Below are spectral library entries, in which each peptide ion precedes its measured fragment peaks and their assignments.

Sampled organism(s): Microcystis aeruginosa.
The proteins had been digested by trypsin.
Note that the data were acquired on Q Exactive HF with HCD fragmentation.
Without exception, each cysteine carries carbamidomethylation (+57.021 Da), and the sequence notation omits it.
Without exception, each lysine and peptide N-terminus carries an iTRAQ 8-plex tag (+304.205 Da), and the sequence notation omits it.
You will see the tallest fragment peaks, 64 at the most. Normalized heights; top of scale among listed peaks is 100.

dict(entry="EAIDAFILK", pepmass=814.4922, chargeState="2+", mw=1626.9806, mz_values=[101.071, 122.081, 129.102, 136.076, 139.086, 141.093, 141.102, 143.100, 145.100, 145.109, 147.109, 149.116, 157.097, 158.092, 159.103, 160.087, 161.110, 162.094, 163.097, 163.111, 165.118, 166.101, 169.133, 171.091, 175.119, 188.110, 197.128, 201.183, 203.183, 205.190, 215.120, 219.193, 221.194, 223.201, 233.131, 259.092, 303.194, 304.223, 305.208, 374.230, 376.244, 392.241, 404.276, 406.255, 418.294, 420.234, 433.263, 434.252, 451.315, 466.196, 477.293, 487.790, 505.287, 564.398, 575.390, 618.371, 677.487, 733.400, 804.437, 895.586, 923.506, 951.505, 1064.582, 1323.765], intensity_values=[5, 9, 6, 14, 15, 26, 11, 40, 29, 27, 29, 9, 6, 6, 13, 15, 18, 10, 14, 14, 9, 9, 7, 6, 26, 9, 7, 100, 46, 21, 6, 57, 24, 11, 6, 6, 7, 6, 26, 6, 7, 9, 7, 7, 16, 7, 7, 49, 61, 22, 6, 6, 31, 17, 7, 16, 5, 31, 24, 6, 7, 25, 14, 11], ann=["", "", "", "", "", "", "", "", "", "", "", "", "", "", "", "", "", "", "", "", "", "", "", "", "", "", "", "", "", "", "", "", "", "", "", "", "", "", "intact tag", "", "", "", "", "a1", "", "", "", "b1", "y1", "", "a2", "", "b2", "y2", "", "b3", "y3", "b4", "b5", "y5", "a6", "b6", "b7", ""])
How sure: 99%

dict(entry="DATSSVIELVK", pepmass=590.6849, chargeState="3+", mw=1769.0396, mz_values=[102.055, 129.102, 136.076, 139.087, 141.093, 143.100, 145.100, 145.109, 147.109, 149.117, 153.108, 158.092, 159.104, 160.088, 161.111, 163.098, 163.111, 175.119, 185.164, 201.183, 203.183, 205.190, 215.120, 215.139, 219.193, 221.194, 223.200, 233.131, 243.134, 296.664, 305.209, 322.169, 356.680, 365.685, 374.691, 376.243, 404.280, 418.291, 420.236, 424.225, 434.251, 451.315, 491.274, 532.335, 539.311, 548.372, 550.383, 574.310, 592.319, 661.342, 663.467, 679.349, 730.365, 748.374, 749.364, 765.424, 766.384, 792.516, 847.442, 865.452, 875.481, 878.509, 978.543, 1107.578], intensity_values=[16, 7, 30, 6, 17, 24, 16, 20, 25, 8, 5, 6, 7, 7, 9, 8, 9, 22, 9, 62, 31, 16, 7, 13, 47, 27, 9, 8, 23, 15, 25, 9, 10, 26, 11, 6, 8, 18, 31, 13, 10, 100, 26, 13, 10, 10, 41, 6, 11, 9, 17, 9, 8, 52, 13, 10, 33, 9, 24, 36, 18, 16, 9, 12], ann=["immonium E", "", "", "", "", "", "", "", "", "", "", "", "", "", "", "", "", "", "", "", "", "", "", "", "", "", "", "", "", "", "intact tag", "", "", "", "", "", "", "", "b1", "", "", "y1", "b2", "", "", "", "y2", "b3-H2O", "b3", "b4-H2O", "y3", "b4", "", "b5-H2O", "", "", "b5", "y4", "b6-H2O", "b6", "", "", "b7", "b8"])
How sure: 99%

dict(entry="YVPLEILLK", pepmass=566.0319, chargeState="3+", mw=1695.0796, mz_values=[102.055, 129.102, 130.065, 130.087, 136.076, 139.086, 141.093, 141.103, 143.100, 145.100, 145.109, 147.109, 149.116, 157.097, 159.104, 160.087, 161.110, 162.094, 163.098, 163.111, 166.101, 175.119, 183.149, 188.110, 197.128, 199.180, 201.183, 203.183, 205.190, 209.165, 211.143, 213.115, 215.121, 215.139, 219.193, 221.194, 223.200, 227.175, 233.132, 243.134, 305.209, 322.249, 330.148, 332.700, 340.186, 346.217, 348.159, 418.295, 435.332, 440.278, 451.314, 467.275, 468.273, 539.346, 548.417, 552.364, 564.398, 677.483, 744.427, 749.482, 777.477, 878.525, 906.519, 1019.600], intensity_values=[16, 12, 5, 4, 7, 9, 15, 8, 22, 9, 22, 20, 6, 4, 6, 9, 6, 6, 7, 5, 9, 6, 17, 8, 4, 12, 79, 39, 22, 5, 16, 5, 10, 4, 52, 29, 11, 6, 7, 5, 21, 8, 5, 14, 30, 4, 5, 11, 11, 10, 100, 4, 63, 10, 37, 5, 40, 11, 6, 4, 15, 4, 49, 8], ann=["immonium E", "", "", "", "immonium Y", "", "", "", "", "", "", "", "", "", "", "", "", "", "", "", "", "", "", "", "", "", "", "", "", "", "", "", "", "", "", "", "", "", "", "", "intact tag", "", "", "", "PLE internal", "", "", "", "", "a1", "y1", "", "b1", "a2", "", "", "y2", "y3", "", "a4", "b4", "a5", "b5", "b6"])
How sure: 99%

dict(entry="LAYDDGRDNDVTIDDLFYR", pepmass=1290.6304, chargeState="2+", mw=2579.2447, mz_values=[112.087, 136.076, 139.087, 141.093, 143.100, 145.109, 147.109, 158.092, 175.119, 201.183, 203.184, 206.092, 219.193, 283.144, 304.227, 305.208, 321.156, 329.156, 338.182, 344.145, 390.299, 418.293, 444.183, 468.223, 485.251, 489.330, 558.225, 598.335, 624.398, 652.393, 673.253, 713.361, 767.420, 785.432, 828.392, 841.401, 849.907, 882.447, 884.433, 884.918, 885.421, 898.409, 898.909, 907.420, 941.476, 986.450, 991.966, 1042.518, 1101.481, 1141.588, 1210.598, 1216.504, 1273.121, 1281.639, 1282.126, 1370.660, 1439.667, 1485.696, 1681.790, 1698.820, 1796.817, 1867.880, 1868.890, 1983.910], intensity_values=[7, 13, 5, 8, 12, 8, 7, 11, 54, 9, 6, 9, 6, 7, 6, 11, 19, 7, 11, 5, 8, 58, 5, 8, 8, 31, 17, 100, 5, 10, 12, 70, 52, 11, 8, 7, 52, 37, 6, 5, 6, 4, 8, 28, 5, 13, 7, 9, 23, 31, 6, 9, 5, 9, 23, 9, 10, 5, 6, 5, 5, 4, 6, 5], ann=["immonium R-NH3", "immonium Y", "", "", "", "", "", "y1-NH3", "y1", "", "", "", "", "", "", "", "y2-NH3", "DGR internal", "y2", "IDD internal", "a1", "b1", "DDGR internal", "y3-NH3", "y3", "b2", "", "y4", "a3", "b3", "", "y5", "b4", "", "y6", "y14-NH3++", "y14++", "b5", "", "", "", "y15-H2O++", "y15-NH3++", "y15++", "y7", "", "b15++", "y8", "", "y9", "b8", "", "", "", "parent-NH3++", "y11", "b10", "y12", "y14-NH3", "y14", "y15-NH3", "b14", "b14 isotope", ""])
How sure: 99%

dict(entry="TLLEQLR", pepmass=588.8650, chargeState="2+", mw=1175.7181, mz_values=[101.071, 102.055, 112.087, 141.093, 143.100, 145.100, 145.110, 147.109, 156.113, 158.092, 159.104, 160.088, 161.111, 162.094, 163.098, 163.111, 166.101, 169.133, 175.119, 197.129, 201.183, 203.183, 205.190, 219.193, 221.194, 223.201, 246.155, 271.176, 288.203, 305.212, 322.236, 323.218, 371.193, 403.229, 404.276, 416.260, 433.268, 434.251, 473.335, 501.329, 521.285, 545.306, 562.303, 579.858, 614.412, 657.403, 658.390, 743.458, 772.452, 854.507, 871.517, 872.517, 873.494, 874.462, 875.447, 891.455, 994.589, 996.591, 1010.594, 1012.602, 1014.609, 1016.617, 1030.597, 1034.575], intensity_values=[8, 6, 9, 7, 9, 7, 8, 11, 7, 23, 4, 10, 6, 6, 16, 5, 10, 4, 79, 5, 31, 19, 9, 17, 7, 4, 4, 15, 100, 6, 6, 10, 4, 5, 4, 14, 6, 9, 8, 9, 4, 9, 6, 69, 11, 7, 14, 9, 4, 11, 8, 15, 14, 10, 4, 7, 5, 4, 4, 11, 12, 7, 5, 5], ann=["immonium Q", "immonium E", "immonium R-NH3", "", "", "", "", "", "", "y1-NH3", "", "", "", "", "", "", "", "", "y1", "", "", "", "", "", "", "", "", "y2-NH3", "y2", "intact tag", "", "", "LEQ internal", "", "", "y3", "", "", "", "b2-H2O", "", "y4", "", "parent-H2O++", "b3-H2O", "", "y5", "b4-H2O", "", "", "b5-H2O", "", "", "", "", "", "", "", "", "", "", "", "", ""])
How sure: 95%

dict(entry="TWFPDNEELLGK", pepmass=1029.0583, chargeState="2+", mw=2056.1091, mz_values=[139.087, 141.093, 141.103, 143.100, 145.100, 145.109, 147.109, 149.116, 157.097, 159.091, 159.104, 161.111, 163.111, 188.110, 201.183, 203.183, 205.190, 219.193, 221.194, 223.200, 259.092, 290.153, 304.227, 305.208, 322.235, 327.130, 362.229, 388.245, 404.280, 406.256, 408.255, 418.292, 436.250, 451.315, 456.172, 508.336, 530.339, 546.331, 548.303, 549.333, 550.387, 564.341, 568.191, 574.326, 585.215, 592.335, 621.419, 631.405, 695.381, 698.298, 711.409, 721.392, 734.504, 739.403, 795.400, 863.545, 951.490, 1014.510, 1025.450, 1096.489, 1106.629, 1318.713, 1323.611, 1752.906], intensity_values=[17, 25, 8, 50, 27, 30, 34, 14, 7, 15, 11, 16, 13, 8, 100, 46, 26, 53, 21, 14, 5, 6, 5, 28, 5, 8, 27, 60, 6, 50, 6, 8, 30, 53, 14, 49, 6, 14, 5, 11, 7, 23, 5, 19, 13, 45, 23, 5, 5, 8, 31, 10, 11, 46, 5, 7, 9, 5, 11, 14, 8, 23, 7, 8], ann=["", "", "", "", "", "", "", "", "", "immonium W", "", "", "", "", "", "", "", "", "", "", "", "", "", "intact tag", "", "PDN internal", "", "", "", "b1", "", "", "", "y1", "PDNE internal", "y2", "", "", "", "", "", "a2", "", "b2-H2O", "PDNEE internal", "b2", "y3", "", "", "PDNEEL internal", "a3", "b3-H2O", "y4", "b3", "", "y5", "b5", "", "", "", "y7", "y9", "b8", ""])
How sure: 99%